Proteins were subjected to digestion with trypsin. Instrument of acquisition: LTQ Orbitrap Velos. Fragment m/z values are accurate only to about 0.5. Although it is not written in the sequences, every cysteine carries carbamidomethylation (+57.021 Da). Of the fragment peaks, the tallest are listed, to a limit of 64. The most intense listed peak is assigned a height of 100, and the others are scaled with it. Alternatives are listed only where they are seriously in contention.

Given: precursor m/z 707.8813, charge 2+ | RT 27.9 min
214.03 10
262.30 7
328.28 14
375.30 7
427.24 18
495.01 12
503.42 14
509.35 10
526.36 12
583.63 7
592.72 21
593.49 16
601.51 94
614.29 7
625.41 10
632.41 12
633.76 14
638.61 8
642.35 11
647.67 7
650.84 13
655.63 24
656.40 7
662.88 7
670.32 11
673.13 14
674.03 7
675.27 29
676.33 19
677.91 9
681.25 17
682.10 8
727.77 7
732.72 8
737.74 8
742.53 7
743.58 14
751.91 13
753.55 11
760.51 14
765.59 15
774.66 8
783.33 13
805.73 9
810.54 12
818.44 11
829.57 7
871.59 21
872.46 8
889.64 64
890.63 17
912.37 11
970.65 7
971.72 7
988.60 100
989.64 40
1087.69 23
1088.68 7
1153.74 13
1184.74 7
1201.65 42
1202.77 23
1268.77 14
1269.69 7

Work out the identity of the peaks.
y2 at 262.30, y3 at 375.30, y4 at 503.42, y5 at 632.41, y6 at 760.51, y7 at 889.64, y8 at 988.60, y8²⁺ at 495.01, y9 at 1087.69, y10 at 1201.65, y10²⁺ at 601.51, b3 at 328.28, b4 at 427.24, b5 at 526.36, b10 at 1153.74, b11 at 1268.77, y6-H2O at 742.53, y7-H2O at 871.59, y8-H2O at 970.65, y8-NH3 at 971.72, y10-NH3 at 1184.74, b5-NH3 at 509.35, y7 iso1 at 890.63, y8 iso1 at 989.64, y9 iso1 at 1088.68, y10 iso1 at 1202.77, b11 iso1 at 1269.69

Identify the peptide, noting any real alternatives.
  NVNVVEQEKIDK (confidence 99%)

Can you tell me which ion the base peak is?
m/z 988.60, ion y8, the last 8 residues (VEQEKIDK), charge 1+.

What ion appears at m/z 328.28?
m/z 328.28 corresponds to b3, i.e. the first 3 residues (NVN), charge 1+.

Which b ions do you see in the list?
b3, b4, b5, b10 and b11.